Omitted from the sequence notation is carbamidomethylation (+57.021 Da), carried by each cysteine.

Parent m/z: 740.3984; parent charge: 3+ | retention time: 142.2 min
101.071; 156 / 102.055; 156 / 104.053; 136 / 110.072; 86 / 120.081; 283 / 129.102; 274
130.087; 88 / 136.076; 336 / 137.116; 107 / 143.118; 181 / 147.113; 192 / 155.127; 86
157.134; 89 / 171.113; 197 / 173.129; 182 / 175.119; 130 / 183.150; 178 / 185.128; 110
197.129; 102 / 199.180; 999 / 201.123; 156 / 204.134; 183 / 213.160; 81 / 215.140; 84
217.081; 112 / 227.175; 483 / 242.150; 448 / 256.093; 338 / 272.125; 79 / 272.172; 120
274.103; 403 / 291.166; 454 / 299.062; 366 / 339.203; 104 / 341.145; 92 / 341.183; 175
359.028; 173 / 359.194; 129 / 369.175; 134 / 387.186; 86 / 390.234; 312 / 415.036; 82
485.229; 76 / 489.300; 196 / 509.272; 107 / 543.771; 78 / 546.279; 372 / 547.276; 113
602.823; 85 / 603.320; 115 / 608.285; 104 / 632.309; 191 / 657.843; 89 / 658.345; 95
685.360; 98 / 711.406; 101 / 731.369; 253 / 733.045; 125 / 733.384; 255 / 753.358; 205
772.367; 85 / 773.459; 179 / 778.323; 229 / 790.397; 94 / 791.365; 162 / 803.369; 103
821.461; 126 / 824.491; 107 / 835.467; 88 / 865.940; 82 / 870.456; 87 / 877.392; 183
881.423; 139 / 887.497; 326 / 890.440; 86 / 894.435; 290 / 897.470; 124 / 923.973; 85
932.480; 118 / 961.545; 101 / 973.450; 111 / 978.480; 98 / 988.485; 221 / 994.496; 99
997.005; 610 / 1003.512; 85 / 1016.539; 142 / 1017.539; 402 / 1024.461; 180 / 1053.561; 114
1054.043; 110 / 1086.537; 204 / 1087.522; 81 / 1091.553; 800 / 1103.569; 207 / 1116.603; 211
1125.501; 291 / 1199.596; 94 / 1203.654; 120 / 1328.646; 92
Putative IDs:
* LLEASRAFEVSENGNLVVSGK [confident]
PTMs: none
Molecular formula: C96H159N27O33
Mass error: +6.3 ppm
Intensity explained: 38%
Bond coverage: 12 of 20
Protein: Fatty acid synthase (FASN, P49327)
Species: Homo sapiens
Assignments:
- a2, 199.180
- y19²⁺, 997.005
- b2, 227.175
- y3, 291.166
- b9, 1017.539
- y9, 887.497
- y4, 390.234
- F immonium, 120.081
- y1-H2O, 129.102
- y14-NH3²⁺, 731.369
- y19-NH3²⁺, 988.485
- b10, 1116.603
- y11, 1103.569
- y11-NH3, 1086.537
- y5, 489.300
- y1, 147.113
- y2, 204.134
- y8, 773.459
- E immonium, 102.055
- y10, 1016.539
- y18²⁺, 932.480
- b9²⁺, 509.272
- b12-H2O²⁺+i, 658.345
- b12-H2O²⁺, 657.843
- y1-NH3, 130.087
- y18-NH3²⁺, 923.973
- b16²⁺, 865.940
- y11-NH3²⁺, 543.771

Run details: Source species: Homo sapiens. Sample conditions: material: breast tumour tissue (FFPE) spiked with super-SILAC mix. Digestion of the proteins employed trypsin. The technique used to fragment the peptides was HCD.